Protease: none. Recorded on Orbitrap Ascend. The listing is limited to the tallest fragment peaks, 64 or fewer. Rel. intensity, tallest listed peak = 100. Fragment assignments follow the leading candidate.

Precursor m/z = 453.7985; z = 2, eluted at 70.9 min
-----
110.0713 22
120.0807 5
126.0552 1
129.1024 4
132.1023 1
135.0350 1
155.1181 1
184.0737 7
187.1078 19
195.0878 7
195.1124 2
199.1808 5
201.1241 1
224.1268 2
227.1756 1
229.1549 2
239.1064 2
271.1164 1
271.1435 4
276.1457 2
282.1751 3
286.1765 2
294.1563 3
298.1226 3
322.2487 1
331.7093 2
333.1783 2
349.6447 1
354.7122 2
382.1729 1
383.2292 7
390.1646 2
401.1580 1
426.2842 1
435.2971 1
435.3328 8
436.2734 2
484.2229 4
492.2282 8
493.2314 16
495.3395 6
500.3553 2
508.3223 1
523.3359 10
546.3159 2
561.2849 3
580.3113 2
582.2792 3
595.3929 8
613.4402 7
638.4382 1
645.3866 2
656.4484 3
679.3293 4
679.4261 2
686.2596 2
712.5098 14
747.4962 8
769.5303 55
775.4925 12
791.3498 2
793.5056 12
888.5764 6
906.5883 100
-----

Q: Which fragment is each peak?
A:
- 110.0713: H immonium
- 132.1023: y1
- 195.0878: b2
- 227.1756: y2-H2O
- 276.1457: b3-H2O
- 282.1751: b5²⁺
- 294.1563: b3
- 331.7093: b6²⁺
- 426.2842: internal GVLR
- 500.3553: y4
- 546.3159: b5-NH3
- 613.4402: y5
- 645.3866: b6-NH3
- 712.5098: y6
- 747.4962: a7
- 769.5303: y7
- 775.4925: b7
- 906.5883: prec

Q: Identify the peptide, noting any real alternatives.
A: HGVLRVIL [99%]